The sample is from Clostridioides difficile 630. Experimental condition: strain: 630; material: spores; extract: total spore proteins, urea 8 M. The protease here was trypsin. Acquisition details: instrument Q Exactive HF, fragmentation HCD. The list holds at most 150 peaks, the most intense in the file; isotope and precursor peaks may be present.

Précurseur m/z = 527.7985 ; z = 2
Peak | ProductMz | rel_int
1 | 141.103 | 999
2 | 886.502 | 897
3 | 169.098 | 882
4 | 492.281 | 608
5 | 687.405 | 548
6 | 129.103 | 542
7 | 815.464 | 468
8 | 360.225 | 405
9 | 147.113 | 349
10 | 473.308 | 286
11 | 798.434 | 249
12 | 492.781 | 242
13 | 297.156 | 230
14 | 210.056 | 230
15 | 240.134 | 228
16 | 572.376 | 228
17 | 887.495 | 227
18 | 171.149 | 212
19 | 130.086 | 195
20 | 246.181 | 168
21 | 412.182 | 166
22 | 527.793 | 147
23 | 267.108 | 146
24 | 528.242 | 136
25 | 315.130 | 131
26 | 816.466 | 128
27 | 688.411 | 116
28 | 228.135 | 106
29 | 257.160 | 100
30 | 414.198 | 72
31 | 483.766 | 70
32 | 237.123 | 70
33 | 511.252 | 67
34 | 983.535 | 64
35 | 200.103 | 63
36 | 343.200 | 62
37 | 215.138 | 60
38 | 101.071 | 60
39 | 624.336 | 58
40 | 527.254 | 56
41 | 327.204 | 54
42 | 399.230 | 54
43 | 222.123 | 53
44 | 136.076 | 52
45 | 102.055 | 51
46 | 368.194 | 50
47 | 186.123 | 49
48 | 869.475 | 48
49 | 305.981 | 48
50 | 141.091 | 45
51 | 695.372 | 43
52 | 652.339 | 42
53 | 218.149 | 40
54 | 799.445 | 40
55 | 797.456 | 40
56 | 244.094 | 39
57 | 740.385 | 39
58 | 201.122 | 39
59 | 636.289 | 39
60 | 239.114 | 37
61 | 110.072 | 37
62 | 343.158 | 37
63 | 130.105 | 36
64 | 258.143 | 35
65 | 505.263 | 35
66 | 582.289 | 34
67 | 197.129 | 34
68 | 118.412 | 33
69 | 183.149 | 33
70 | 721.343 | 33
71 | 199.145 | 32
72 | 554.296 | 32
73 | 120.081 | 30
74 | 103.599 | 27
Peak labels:
  101.071 imm(Q)
  129.103 y1-H2O
  130.086 y1-NH3
  130.105 y1-H2O isotope
  141.103 a2
  147.113 y1
  169.098 b2
  200.103 internal AQ
  222.123 b3-H2O
  228.135 internal IN
  240.134 b3
  244.094 internal QD
  246.181 y2
  297.156 internal PAQ
  315.130 internal AQD
  327.204 internal VIN
  343.200 y3-NH3
  360.225 y3
  368.194 b4
  399.230 y7-H2O^2+
  412.182 internal PAQD
  414.198 internal AQDV
  473.308 y4
  483.766 y9-NH3^2+
  492.281 y9^2+
  492.781 y9^2+ isotope
  511.252 internal PAQDV
  554.296 a6
  572.376 y5
  582.289 b6
  624.336 internal PAQDVI
  687.405 y6
  688.411 y6 isotope
  695.372 b7
  797.456 y7-H2O
  798.434 y7-NH3
  799.445 y7-NH3 isotope
  815.464 y7
  816.466 y7 isotope
  869.475 y8-NH3
  886.502 y8
Best hit: APAQDVINVK, probability 99%
Precursor error: +0.6 ppm
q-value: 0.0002